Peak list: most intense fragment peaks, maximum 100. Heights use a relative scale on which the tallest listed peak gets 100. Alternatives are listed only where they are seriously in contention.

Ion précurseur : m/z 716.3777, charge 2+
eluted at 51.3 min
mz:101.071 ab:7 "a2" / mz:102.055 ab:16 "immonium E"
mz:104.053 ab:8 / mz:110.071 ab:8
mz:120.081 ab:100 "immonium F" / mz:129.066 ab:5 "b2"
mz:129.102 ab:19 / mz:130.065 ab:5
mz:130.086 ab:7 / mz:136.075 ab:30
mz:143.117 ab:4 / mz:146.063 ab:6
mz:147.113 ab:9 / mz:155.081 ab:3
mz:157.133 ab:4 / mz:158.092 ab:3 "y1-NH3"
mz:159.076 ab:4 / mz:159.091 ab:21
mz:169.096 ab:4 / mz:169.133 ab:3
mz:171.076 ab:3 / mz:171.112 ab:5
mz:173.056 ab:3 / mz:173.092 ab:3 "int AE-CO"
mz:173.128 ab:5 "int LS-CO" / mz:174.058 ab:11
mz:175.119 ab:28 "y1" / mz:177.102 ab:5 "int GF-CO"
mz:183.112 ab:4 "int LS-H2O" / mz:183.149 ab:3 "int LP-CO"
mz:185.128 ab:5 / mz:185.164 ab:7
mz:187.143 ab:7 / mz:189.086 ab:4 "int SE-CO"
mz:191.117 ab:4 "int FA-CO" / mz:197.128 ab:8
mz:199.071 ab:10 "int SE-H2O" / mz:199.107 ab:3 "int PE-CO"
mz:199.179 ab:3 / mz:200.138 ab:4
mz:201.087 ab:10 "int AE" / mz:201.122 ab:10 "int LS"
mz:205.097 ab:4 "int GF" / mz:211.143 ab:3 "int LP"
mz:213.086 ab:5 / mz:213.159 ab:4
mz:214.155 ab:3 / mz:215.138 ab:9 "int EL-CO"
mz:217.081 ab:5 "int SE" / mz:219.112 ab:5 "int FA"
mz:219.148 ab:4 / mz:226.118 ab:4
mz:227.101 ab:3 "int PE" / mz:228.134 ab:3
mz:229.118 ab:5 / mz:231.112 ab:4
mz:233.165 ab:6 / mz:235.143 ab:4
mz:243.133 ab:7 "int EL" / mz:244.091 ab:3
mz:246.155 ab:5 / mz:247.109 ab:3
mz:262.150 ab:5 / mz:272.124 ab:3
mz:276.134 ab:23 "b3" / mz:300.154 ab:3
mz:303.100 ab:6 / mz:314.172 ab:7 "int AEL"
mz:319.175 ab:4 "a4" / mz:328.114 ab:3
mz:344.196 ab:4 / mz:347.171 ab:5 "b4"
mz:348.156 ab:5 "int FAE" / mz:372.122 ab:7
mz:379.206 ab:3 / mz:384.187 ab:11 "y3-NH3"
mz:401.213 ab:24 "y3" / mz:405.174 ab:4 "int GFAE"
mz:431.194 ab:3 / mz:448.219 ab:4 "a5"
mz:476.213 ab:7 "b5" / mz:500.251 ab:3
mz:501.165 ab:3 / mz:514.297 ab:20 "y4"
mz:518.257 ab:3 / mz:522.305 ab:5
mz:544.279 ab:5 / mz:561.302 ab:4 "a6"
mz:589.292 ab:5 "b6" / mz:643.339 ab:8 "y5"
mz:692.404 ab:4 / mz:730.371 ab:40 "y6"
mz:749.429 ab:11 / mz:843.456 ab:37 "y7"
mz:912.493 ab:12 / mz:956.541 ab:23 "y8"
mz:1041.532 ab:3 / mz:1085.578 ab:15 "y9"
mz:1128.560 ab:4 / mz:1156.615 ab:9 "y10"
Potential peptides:
1) AGFAELLSELPER [confident, 99%]
Molecular formula: C64H102N16O21; Monoisotopic mass: 1430.7405 Da; Error: +0.2 ppm; Cleavages seen: 10 of 12; Observed mass: 1430.741 Da; Order not fixed by the main ion series: A1-G2, P11-E12

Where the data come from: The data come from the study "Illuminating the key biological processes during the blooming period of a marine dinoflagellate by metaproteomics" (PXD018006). Source organism: Prorocentrum donghaiense. enzyme=trypsin. Setup: Q Exactive HF, HCD.